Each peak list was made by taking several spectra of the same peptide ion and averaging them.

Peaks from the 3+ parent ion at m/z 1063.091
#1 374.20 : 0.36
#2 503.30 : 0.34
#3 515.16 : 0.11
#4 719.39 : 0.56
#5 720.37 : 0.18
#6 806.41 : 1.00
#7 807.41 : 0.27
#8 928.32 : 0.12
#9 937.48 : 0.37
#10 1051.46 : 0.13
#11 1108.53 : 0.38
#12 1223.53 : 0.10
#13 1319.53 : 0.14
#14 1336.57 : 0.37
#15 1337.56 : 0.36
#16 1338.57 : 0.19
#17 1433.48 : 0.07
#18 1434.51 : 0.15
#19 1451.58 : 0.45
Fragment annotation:
ion	m/z
y3 +QAR	374.20
y4 +E	503.30
y6 +SE	719.39
y7 +S	806.41
y8 +M	937.48
y9 +N	1051.46
y10 +G	1108.53
y11 +N[+0.9840]	1223.53
y13 +GG	1337.56
y14 +N	1451.58
y13-H2O	1319.53
y14-H2O	1433.48
y14-NH3	1434.51
y6+i	720.37
y7+i	807.41
y13+i	1338.57
Peptide: NASNDGSEGMLGAGTGMDANGGN[+0.9840]GNMSSEEQAR
Estimated confidence: 60%
Other contenders: NASNDGSEGMLGAGTGMDAN[+0.9840]GGNGNMSSEEQAR, probability 30%

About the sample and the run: The sample analysed here came from Escherichia coli. Fragmentation was carried out by HCD. Fragment tolerance: 0.5 m/z.